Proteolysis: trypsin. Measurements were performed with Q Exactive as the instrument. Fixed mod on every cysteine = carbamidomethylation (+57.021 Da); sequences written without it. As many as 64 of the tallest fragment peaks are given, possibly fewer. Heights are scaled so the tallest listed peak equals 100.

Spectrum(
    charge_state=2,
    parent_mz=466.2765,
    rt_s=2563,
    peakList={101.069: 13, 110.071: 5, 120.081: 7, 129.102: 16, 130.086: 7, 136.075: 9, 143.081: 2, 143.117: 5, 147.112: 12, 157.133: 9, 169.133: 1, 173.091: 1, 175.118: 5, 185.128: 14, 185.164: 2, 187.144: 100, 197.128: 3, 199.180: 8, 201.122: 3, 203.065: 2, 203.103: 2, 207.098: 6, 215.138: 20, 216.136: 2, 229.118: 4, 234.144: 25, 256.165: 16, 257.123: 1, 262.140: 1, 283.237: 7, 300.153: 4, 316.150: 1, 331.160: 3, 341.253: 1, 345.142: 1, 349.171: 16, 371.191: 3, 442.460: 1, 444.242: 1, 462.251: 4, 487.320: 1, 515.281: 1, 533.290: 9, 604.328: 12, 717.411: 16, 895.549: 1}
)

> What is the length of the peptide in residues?
Number of residues: 9.

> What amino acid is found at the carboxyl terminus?
Lysine (K).

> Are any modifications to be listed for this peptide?
No modifications to list.

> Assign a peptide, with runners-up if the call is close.
TIIAAIDSK
Assignment confidence: 99%

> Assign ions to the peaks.
a2 at 187.144, y2 at 234.144, b2 at 215.138, y3 at 349.171, y1-18 at 129.102, y7 at 717.411, internal IAA at 256.165, internal IA at 185.128, y6 at 604.328, y1 at 147.112, internal IA-28 at 157.133, y5 at 533.290, y1-17 at 130.086, internal ID at 229.118, internal AID at 300.153, y4 at 462.251, internal ID-28 at 201.122, y3-18 at 331.160, internal AAID at 371.191, b2-18 at 197.128, internal AA at 143.081, y2-18 at 216.136, internal DS at 203.065, y4-18 at 444.242, y5-18 at 515.281, internal IDS at 316.150

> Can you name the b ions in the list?
b2.

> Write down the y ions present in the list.
y1, y2, y3, y4, y5, y6 and y7.

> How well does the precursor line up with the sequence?
Compared with the calculated m/z (466.2766), the error amounts to -0.2 ppm.